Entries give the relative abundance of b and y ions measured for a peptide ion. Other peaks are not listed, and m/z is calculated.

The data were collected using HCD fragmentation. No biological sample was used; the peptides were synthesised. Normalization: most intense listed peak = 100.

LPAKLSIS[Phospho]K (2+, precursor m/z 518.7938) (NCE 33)
147.113  50 (y1),
211.144  100 (b2),
282.181  21 (b3),
410.276  45 (b4),
462.252  20 (y8(2+)),
523.360  19 (b5),
610.392  39 (b6),
723.476  18 (b7),
923.496  11 (y8)

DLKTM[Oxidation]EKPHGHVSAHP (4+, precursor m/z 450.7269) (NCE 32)
116.071  100 (y1),
229.118  5 (b2),
253.130  5 (y2),
255.637  1 (y5(2+)),
313.491  3 (y9(3+)),
324.167  6 (y3),
352.677  4 (y7(2+)),
357.213  2 (b3),
399.204  3 (y11(3+)),
411.199  16 (y4),
421.207  8 (y8(2+)),
430.880  2 (b11(3+)),
448.216  2 (y12(3+)),
458.261  4 (b4),
469.733  12 (y9(2+)),
481.898  10 (y13(3+)),
492.914  6 (b13(3+)),
510.267  11 (y5),
516.593  3 (b14(3+)),
524.596  25 (y14(3+)),
533.781  2 (y10(2+)),
562.291  6 (y15(3+)),
577.287  5 (b10(2+)),
598.302  3 (y11(2+)),
605.296  2 (b5),
645.817  7 (b11(2+)),
647.326  3 (y6),
671.820  2 (y12(2+)),
695.351  3 (b12(2+)),
704.347  4 (y7),
722.344  5 (y13(2+)),
738.867  4 (b13(2+)),
774.385  9 (b14(2+))

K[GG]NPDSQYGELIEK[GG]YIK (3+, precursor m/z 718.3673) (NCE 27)
147.113  25 (y1),
260.197  11 (y2),
285.138  2 (b4(2+)),
328.654  4 (b5(2+)),
357.188  38 (b2),
392.683  6 (b6(2+)),
397.724  2 (y5(2+)),
423.260  18 (y3),
454.266  13 (y6(2+)),
474.215  6 (b7(2+)),
502.725  10 (b8(2+)),
510.808  14 (y7(2+)),
567.247  23 (b9(2+)),
569.268  9 (b4),
575.329  4 (y8(2+)),
603.840  9 (y9(2+)),
623.789  14 (b10(2+)),
656.300  8 (b5),
665.398  33 (y4),
685.372  11 (y10(2+)),
744.852  1 (b12(2+)),
784.358  55 (b6),
792.917  5 (y12(2+)),
794.441  100 (y5),
865.921  3 (b13(2+)),
898.957  82 (y14(2+)),
907.525  91 (y6),
947.422  23 (b7),
955.978  5 (y15(2+)),
1003.995  3 (b15(2+)),
1004.443  15 (b8),
1020.609  42 (y7),
1133.486  38 (b9),
1149.651  15 (y8),
1206.673  43 (y9),
1246.570  17 (b10),
1359.654  3 (b11),
1369.736  13 (y10),
1488.697  2 (b12)

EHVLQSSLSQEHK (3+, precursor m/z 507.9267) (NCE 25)
147.113  14 (y1),
267.109  42 (b2),
271.140  3 (y4(2+)),
284.172  16 (y2),
304.164  12 (b5(2+)),
314.656  27 (y5(2+)),
347.680  7 (b6(2+)),
366.177  24 (b3),
371.198  25 (y6(2+)),
391.196  3 (b7(2+)),
413.214  10 (y3),
414.714  16 (y7(2+)),
458.230  18 (y8(2+)),
479.261  17 (b4),
491.254  3 (b9(2+)),
522.259  16 (y9(2+)),
541.273  17 (y4),
578.801  49 (y10(2+)),
607.320  18 (b5),
628.305  100 (y5),
628.336  31 (y11(2+)),
688.334  7 (b12(2+)),
694.352  11 (b6),
696.865  2 (y12(2+)),
741.389  53 (y6),
781.384  18 (b7),
828.421  20 (y7),
894.468  2 (b8),
915.453  29 (y8),
1043.512  4 (y9),
1109.559  1 (b10),
1238.601  1 (b11)

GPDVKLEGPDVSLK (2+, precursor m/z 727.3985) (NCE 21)
147.113  7 (y1),
260.197  7 (y2),
270.108  11 (b3),
347.229  23 (y3),
369.177  70 (b4),
446.297  56 (y4),
497.272  28 (b5),
543.314  7 (y10(2+)),
592.848  100 (y11(2+)),
610.356  44 (b6),
650.361  51 (y12(2+)),
658.377  9 (y6),
715.398  100 (y7),
739.398  90 (b7),
796.420  21 (b8),
844.441  59 (y8),
957.525  92 (y9),
1008.500  53 (b10),
1085.620  51 (y10),
1107.568  25 (b11),
1307.684  8 (b13)

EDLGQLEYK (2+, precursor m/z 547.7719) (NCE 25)
147.113  26 (y1),
245.077  49 (b2),
310.176  63 (y2),
340.684  3 (y5(2+)),
358.161  7 (b3),
369.195  3 (y6(2+)),
425.737  39 (y7(2+)),
439.219  36 (y3),
483.251  2 (y8(2+)),
543.241  3 (b5),
552.303  68 (y4),
656.325  2 (b6),
680.361  20 (y5),
737.383  100 (y6),
785.368  2 (b7),
850.467  28 (y7),
965.494  5 (y8)

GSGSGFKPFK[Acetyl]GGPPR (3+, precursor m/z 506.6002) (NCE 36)
145.061  17 (b2),
175.119  4 (y1),
185.116  2 (y3(2+)),
202.082  2 (b3),
272.172  4 (y2),
289.114  1 (b4),
327.190  3 (y6(2+)),
369.224  9 (y3),
400.724  1 (y7(2+)),
426.246  10 (y4),
449.251  15 (y8(2+)),
483.267  52 (y5),
513.298  12 (y9(2+)),
586.832  2 (y10(2+)),
615.343  6 (y11(2+)),
653.373  15 (y6),
658.859  5 (y12(2+)),
687.370  9 (y13(2+)),
800.441  9 (y7),
897.494  100 (y8),
1025.589  5 (y9)